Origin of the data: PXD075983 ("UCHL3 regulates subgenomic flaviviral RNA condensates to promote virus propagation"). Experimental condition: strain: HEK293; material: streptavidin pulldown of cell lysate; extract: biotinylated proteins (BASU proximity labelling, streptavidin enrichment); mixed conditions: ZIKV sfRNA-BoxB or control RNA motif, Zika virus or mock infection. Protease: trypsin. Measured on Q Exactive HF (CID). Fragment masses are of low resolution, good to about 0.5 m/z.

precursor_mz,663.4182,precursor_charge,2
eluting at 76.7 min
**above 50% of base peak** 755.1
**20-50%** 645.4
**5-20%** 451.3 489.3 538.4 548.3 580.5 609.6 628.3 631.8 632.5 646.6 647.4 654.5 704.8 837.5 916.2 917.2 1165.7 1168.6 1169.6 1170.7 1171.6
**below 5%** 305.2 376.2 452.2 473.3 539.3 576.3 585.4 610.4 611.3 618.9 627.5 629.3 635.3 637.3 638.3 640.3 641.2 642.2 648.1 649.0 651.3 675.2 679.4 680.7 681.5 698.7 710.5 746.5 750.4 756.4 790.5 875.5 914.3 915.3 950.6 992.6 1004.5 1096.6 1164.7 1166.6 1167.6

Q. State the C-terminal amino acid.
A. K, that is, lysine.

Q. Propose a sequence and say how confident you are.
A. (+304.21)-AISAVEK(+304.21) (99%)

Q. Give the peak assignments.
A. b1 (376.2) | y1 (451.3) | y1 iso1 (452.2) | b2 (489.3) | a3 (548.3) | b3 (576.3) | y2 (580.5) | b4 (647.4) | prec-H2O²⁺ (654.5) | y3 (679.4) | b5 (746.5) | y4 (750.4) | y5 (837.5) | b6 (875.5) | y6 (950.6)

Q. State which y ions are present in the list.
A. y1, y2, y3, y4, y5 and y6.